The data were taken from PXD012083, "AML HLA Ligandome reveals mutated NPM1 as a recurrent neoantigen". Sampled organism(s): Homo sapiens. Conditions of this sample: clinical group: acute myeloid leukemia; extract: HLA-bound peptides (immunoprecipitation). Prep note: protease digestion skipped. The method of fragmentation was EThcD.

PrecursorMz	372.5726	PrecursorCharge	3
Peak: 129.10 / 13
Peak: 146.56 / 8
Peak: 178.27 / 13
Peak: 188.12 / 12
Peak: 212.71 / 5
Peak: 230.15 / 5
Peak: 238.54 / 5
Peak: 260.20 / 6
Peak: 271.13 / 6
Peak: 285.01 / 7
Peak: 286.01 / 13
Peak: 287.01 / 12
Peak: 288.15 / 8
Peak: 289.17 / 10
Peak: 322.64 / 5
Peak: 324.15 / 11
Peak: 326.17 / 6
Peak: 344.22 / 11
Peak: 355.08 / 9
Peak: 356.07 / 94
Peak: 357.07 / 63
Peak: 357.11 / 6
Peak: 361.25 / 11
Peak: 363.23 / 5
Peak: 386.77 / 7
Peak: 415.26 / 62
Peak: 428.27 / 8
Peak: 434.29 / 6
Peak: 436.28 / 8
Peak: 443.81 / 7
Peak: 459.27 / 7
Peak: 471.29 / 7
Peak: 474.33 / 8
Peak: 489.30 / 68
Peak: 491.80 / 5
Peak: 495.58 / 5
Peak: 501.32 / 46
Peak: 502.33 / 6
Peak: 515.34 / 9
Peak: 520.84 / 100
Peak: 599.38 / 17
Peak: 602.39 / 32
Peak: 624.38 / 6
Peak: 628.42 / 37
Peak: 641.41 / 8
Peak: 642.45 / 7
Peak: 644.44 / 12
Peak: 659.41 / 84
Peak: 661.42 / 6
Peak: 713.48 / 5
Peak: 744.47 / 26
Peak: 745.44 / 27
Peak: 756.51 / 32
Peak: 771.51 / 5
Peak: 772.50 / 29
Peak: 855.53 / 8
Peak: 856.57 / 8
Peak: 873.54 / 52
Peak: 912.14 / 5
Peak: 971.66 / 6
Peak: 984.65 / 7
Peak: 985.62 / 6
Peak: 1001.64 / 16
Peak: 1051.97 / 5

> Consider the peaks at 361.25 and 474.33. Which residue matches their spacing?
The difference is 113.08, which corresponds to leucine or isoleucine (L/I), residue mass 113.08.

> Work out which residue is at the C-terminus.
It is leucine or isoleucine (L/I).

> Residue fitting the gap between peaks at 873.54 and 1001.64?
Gap: 128.10 | Match: lysine (K) | Residue mass: 128.09

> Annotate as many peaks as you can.
mz,ion
230.15,int TK
260.20,y(2)
326.17,b(3)-H2O
344.22,y(3)-NH3
361.25,y(3)
386.77,y(7)²⁺
474.33,y(4)
489.30,c(4)
501.32,c(9)²⁺
515.34,z(5)
602.39,c(5)
624.38,b(6)-H2O
628.42,z(6)
644.44,y(6)
659.41,c(6)
756.51,z(7)
772.50,c(7)
873.54,c(8)
1001.64,c(9)

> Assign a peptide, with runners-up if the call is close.
1) ETIKIGLTKL	99%

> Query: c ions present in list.
c4, c5, c6, c7, c8 and c9.

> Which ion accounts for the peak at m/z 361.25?
m/z 361.25: y(3), the last 3 residues (TKL), charge 1+.

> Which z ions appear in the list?
z5, z6 and z7.